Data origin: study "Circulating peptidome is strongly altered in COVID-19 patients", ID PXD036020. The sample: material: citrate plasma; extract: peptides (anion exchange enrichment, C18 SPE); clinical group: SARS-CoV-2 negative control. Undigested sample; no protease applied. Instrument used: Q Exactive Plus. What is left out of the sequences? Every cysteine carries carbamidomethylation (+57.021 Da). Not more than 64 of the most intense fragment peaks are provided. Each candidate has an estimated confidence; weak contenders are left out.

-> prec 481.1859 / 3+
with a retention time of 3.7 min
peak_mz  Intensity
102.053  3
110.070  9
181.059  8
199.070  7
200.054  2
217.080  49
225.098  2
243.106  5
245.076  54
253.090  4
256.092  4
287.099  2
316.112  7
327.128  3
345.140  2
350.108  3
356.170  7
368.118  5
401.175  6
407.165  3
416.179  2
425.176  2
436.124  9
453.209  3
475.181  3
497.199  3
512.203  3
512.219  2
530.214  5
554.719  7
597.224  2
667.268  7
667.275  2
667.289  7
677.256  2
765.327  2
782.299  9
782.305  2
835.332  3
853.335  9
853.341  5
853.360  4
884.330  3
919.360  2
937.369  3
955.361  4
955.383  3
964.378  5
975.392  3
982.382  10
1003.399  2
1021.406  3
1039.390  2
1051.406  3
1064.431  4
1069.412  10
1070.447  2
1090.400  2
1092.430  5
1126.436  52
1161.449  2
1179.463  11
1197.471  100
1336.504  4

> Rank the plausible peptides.
1. DEAGSEADHEGTHS, firm, 99%

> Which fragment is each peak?
102.05 [immonium E], 110.07 [immonium H], 217.08 [a2], 225.10 [y2-H2O], 243.11 [y2], 245.08 [b2], 253.09 [int DH], 316.11 [b3], 345.14 [int EAGS], 401.18 [y4], 425.18 [int HEGT], 475.18 [precursor-H2O³⁺], 512.20 [y5-H2O], 530.21 [y5], 554.72 [y11-H2O²⁺], 667.28 [y6], 782.31 [y7], 835.33 [y8-H2O], 853.34 [y8], 964.38 [y9-H2O], 982.38 [y9], 1051.41 [y10-H2O], 1069.41 [y10], 1126.44 [y11], 1179.46 [y12-H2O], 1197.47 [y12], 1336.50 [b13]

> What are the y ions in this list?
y2, y4, y5, y6, y7, y8, y9, y10, y11 and y12.